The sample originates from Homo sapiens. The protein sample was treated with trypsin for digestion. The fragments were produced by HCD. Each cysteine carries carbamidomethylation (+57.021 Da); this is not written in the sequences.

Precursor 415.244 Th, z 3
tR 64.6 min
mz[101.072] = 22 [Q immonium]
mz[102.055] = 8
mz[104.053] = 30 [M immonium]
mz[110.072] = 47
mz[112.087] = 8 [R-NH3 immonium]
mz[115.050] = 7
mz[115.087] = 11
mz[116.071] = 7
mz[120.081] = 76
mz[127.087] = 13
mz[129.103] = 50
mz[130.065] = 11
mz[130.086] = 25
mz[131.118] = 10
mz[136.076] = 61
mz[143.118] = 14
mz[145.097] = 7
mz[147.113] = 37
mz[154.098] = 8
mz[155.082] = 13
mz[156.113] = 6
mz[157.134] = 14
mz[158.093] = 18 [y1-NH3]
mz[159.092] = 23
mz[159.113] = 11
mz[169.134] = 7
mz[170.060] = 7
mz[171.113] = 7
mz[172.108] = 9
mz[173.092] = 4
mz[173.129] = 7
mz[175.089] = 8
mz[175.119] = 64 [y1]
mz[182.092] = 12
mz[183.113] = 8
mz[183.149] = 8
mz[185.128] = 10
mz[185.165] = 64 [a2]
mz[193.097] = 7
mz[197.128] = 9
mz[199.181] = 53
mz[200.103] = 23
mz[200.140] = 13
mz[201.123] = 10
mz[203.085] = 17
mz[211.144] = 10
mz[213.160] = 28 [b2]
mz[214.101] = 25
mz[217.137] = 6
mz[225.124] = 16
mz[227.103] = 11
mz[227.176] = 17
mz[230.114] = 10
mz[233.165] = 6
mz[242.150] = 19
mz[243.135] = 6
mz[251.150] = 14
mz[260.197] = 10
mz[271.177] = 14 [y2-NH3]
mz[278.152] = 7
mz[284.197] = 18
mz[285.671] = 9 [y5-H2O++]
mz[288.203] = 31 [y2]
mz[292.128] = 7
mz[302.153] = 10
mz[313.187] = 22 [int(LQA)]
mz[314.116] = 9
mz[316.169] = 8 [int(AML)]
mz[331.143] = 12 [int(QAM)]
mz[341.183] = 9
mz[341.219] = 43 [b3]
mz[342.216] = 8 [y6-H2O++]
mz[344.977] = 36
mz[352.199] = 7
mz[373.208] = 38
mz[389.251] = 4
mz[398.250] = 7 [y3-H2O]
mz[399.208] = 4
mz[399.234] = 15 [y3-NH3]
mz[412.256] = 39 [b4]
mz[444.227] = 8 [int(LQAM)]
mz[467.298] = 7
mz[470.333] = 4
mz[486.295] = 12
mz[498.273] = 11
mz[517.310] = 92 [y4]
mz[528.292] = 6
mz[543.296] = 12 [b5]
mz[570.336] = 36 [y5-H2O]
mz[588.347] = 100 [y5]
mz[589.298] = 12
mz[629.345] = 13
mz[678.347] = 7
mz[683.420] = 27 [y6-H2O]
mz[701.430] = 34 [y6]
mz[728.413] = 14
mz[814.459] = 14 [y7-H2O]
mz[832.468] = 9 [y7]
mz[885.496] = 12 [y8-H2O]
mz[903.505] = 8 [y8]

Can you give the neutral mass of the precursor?
1242.710 Da, which is the difference m/z − 1.00728 multiplied by 3.

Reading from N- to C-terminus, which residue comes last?
That is arginine (R).

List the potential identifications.
VLQAMLATQLR (prob. 99%)

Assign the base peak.
m/z 588.347: y5, the last 5 residues (ATQLR), charge 1+.